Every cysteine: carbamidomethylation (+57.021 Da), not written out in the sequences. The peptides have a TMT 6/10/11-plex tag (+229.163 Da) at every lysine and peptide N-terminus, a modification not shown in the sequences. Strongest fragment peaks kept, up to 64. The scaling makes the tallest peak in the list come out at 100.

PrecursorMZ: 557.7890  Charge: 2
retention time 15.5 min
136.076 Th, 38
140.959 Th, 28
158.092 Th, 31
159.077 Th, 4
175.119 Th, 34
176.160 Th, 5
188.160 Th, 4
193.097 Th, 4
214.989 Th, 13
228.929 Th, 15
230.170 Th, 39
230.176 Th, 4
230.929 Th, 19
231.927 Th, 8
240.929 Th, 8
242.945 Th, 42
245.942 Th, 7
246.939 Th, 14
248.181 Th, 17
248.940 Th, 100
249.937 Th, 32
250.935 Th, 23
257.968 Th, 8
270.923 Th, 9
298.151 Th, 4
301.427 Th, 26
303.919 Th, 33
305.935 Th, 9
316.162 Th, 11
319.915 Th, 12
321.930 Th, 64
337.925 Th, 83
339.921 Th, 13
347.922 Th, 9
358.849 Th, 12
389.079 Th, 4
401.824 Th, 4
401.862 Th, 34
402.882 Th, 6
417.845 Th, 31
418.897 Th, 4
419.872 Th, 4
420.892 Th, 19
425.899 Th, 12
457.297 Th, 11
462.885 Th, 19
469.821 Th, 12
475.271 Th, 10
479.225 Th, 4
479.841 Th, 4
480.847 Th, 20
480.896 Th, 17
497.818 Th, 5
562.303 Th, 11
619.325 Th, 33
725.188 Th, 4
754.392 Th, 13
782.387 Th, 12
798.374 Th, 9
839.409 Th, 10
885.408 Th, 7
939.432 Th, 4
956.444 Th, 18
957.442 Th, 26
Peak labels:
y1 175.119
y8 798.374
b3 475.271
b4 562.303
b5 619.325
b6 782.387
b7 839.409
y1-NH3 158.092
y3-NH3 316.162
y4-NH3 479.225
a6 754.392
immonium Y 136.076
whole tag 230.170
Sequences that fit:
1. SSASGYGTR (firm)
Calculated mass: 1113.5617 Da
Precursor mass error: +1.5 ppm
Cleavages seen: 7 of 8
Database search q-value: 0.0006
Source protein: SAFB-like transcription modulator (Sltm, Q8CH25)
Location: 919-927
Neutral mass: 1113.563 Da

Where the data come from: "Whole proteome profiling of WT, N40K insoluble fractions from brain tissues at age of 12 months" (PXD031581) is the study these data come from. Source organism: Mus musculus. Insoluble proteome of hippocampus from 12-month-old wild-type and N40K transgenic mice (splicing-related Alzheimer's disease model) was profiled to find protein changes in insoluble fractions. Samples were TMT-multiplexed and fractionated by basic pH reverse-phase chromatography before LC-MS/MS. The proteins were cleaved with trypsin. MS instrument: Q Exactive HF | fragmentation: HCD.